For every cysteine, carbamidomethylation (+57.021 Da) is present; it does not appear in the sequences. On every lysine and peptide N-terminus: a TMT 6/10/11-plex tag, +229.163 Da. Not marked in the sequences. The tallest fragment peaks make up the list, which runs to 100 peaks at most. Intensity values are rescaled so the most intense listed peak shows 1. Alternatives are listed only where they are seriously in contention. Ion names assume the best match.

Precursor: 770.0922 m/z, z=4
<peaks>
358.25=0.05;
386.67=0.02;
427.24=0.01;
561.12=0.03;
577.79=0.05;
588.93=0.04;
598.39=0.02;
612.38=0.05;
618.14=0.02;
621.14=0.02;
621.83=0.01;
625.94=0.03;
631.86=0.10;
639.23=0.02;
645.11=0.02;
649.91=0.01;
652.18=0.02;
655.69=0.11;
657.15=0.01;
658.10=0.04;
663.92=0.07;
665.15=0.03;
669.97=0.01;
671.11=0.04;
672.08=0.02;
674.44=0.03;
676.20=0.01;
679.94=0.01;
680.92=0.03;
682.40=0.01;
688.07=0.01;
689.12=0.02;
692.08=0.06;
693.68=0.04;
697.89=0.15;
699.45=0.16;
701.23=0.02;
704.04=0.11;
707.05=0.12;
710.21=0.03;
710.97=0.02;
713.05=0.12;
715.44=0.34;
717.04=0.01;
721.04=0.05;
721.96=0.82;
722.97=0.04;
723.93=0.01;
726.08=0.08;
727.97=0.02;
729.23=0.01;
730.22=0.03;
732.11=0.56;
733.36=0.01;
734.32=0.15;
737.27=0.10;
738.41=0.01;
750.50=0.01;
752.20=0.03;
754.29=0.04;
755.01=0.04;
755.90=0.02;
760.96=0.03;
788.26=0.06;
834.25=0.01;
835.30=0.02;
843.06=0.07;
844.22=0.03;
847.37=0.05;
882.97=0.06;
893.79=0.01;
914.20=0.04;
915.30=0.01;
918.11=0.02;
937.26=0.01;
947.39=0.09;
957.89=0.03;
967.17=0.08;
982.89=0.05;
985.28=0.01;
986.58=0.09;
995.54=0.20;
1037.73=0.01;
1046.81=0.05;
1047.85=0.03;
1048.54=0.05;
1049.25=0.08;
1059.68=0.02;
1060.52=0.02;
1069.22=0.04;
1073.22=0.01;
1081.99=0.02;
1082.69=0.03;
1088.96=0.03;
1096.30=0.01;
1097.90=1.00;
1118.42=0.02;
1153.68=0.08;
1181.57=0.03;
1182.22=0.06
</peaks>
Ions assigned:
m/z 561.12: y(4)
m/z 715.44: y(6) +PG
m/z 882.97: b(12)(2+)
m/z 947.39: b(13)(2+) +E
m/z 982.89: b(14)(2+) +A
m/z 1082.69: b(16)(2+) +QA
m/z 1153.68: b(18)(2+) +AA
m/z 754.29: y(7)-H2O
m/z 1069.22: b(17)-H3PO4(2+)
m/z 1181.57: b(20)-H3PO4(2+)
m/z 734.32: b(9)(2+) or b(10)-H3PO4(2+)
Plausible peptides: {"RFSFCFS(ph)PEPEAEAQAAAGPGPCER": "90%", "RFS(ph)FCFSPEPEAEAQAAAGPGPCER": "10%"}
The doubt is over which residue is modified.
Calculated mass: 3076.3411 Da | Precursor mass error: -0.5 ppm | Explained intensity: 14% | Cleavages seen: 7 of 24 | Taxon: Mus musculus | Residues whose order the peaks leave open: R1-A12, Q15-A16, P20-G21, P22-R25

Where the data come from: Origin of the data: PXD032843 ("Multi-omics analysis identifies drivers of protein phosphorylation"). Sample species: Mus musculus. Sample details: strain: Collaborative Cross strains (mixed in multiplex); material: liver; treatment: fasted 6 hours; extract: Fe-NTA phosphopeptide enrichment; multiplexed samples: male and female mice of 58 Collaborative Cross strains plus pooled reference. Proteolytic enzyme: trypsin. How were the ions fragmented? By CID. Fragment tolerance: 0.5 m/z.